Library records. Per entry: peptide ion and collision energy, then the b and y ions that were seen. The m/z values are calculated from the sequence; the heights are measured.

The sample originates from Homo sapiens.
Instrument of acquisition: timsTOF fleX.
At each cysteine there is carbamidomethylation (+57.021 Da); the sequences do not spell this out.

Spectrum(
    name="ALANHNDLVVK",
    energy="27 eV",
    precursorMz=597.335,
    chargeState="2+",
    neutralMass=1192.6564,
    masses=[246.18,458.33,736.34,824.46,849.42,938.51,948.49,1009.54],
    heights=[82.2,41.1,63.3,100.0,28.9,72.2,28.9,67.8],
    label=["y2","y4","b7","y7","b8","y8","b9","y9"]
)

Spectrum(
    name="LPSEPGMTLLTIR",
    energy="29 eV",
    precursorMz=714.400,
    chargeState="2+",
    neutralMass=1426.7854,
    masses=[427.22,502.33,581.29,615.42,716.47,904.53,1001.58],
    heights=[47.8,72.2,31.1,61.1,46.7,63.3,100.0],
    label=["b4","y4","b6","y5","y6","y8","y9"]
)

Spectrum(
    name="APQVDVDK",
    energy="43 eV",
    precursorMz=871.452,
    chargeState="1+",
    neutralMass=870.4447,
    masses=[262.14,361.21,396.22,476.24,511.25,575.30,610.32,703.36,725.35,800.41],
    heights=[67.6,65.7,72.4,80.0,100.0,69.5,59.0,42.8,55.2,62.8],
    label=["y2","y3","b4","y4","b5","y5","b6","y6","b7","y7"]
)

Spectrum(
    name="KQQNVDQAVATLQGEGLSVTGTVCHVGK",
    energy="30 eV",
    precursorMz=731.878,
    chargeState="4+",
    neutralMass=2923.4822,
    masses=[357.18,400.71,421.21,440.26,456.73,479.74,506.26,541.78,592.31,600.29,629.33,657.85,699.36,712.88,713.36,750.88,800.41,805.91,814.91,841.42,857.43,871.45,912.45,921.97,957.49,958.48,1007.03,1011.52,1057.55,1082.56,1183.61,1296.69],
    heights=[36.9,82.0,40.2,41.8,81.2,87.7,66.4,55.8,71.3,7.4,65.6,52.4,67.2,41.0,62.3,77.9,36.9,72.1,56.5,51.7,57.4,68.0,43.4,100.0,59.8,76.2,60.6,30.3,31.2,32.0,45.9,15.6],
    label=["b6++","y7++","b7++","y4","b8++","y9++","b9++","b10++","b11++","y5","y12++","y13++","y6","b13++","b6","y15++","y7","b15++","y16++","b7","y8","y17++","b8","y18++","y19++","y9","y20++","b9","y10","b10","b11","b12"]
)

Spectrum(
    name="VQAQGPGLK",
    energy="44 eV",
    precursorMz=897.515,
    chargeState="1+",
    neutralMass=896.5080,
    masses=[414.27,427.23,471.29,599.35,638.33,670.39,751.41],
    heights=[71.6,100.0,64.2,39.5,58.0,50.6,13.6],
    label=["y4","b4","y5","y6","b7","y7","b8"]
)

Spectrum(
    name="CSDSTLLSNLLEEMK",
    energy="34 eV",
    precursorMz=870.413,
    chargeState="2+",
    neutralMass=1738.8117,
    masses=[248.07,278.15,363.10,407.20,450.13,536.24,551.18,649.32,664.26,762.41,777.34,864.38,876.45,963.48,1076.57,1189.65,1204.59,1290.70,1333.63,1377.73,1462.67],
    heights=[91.0,61.0,67.0,10.0,63.0,65.0,18.0,67.0,50.0,38.0,82.0,26.0,39.0,100.0,51.0,59.0,53.0,43.0,48.0,48.0,38.0],
    label=["b2","y2","b3","y3","b4","y4","b5","y5","b6","y6","b7","b8","y7","y8","y9","y10","b11","y11","b12","y12","b13"]
)

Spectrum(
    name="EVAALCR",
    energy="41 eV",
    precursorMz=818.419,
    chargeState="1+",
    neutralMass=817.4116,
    masses=[300.16,371.19,484.28,590.31,644.31,689.38],
    heights=[100.0,38.6,69.3,85.2,50.0,55.7],
    label=["b3","b4","b5","y5","b6","y6"]
)

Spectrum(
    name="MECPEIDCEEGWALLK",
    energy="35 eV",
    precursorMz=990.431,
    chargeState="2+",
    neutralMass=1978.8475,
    masses=[373.28,421.12,444.32,647.22,687.42,760.30,816.46,1293.44],
    heights=[79.2,40.3,100.0,100.0,69.4,72.2,61.1,12.5],
    label=["y3","b3","y4","b5","y6","b6","y7","b10"]
)

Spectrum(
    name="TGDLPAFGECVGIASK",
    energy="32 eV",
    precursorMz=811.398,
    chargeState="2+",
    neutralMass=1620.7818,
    masses=[274.10,305.18,387.19,418.27,475.29,484.24,555.28,702.35,734.39,759.37,863.43,888.41,920.45,1048.44,1067.52,1138.56,1147.51,1235.61,1317.61],
    heights=[25.0,62.5,18.8,94.8,50.0,18.8,61.5,66.7,49.0,57.3,35.4,95.8,90.6,9.4,85.4,55.2,100.0,58.3,36.5],
    label=["b3","y3","b4","y4","y5","b5","b6","b7","y7","b8","y8","b9","y9","b10","y10","y11","b11","y12","b13"]
)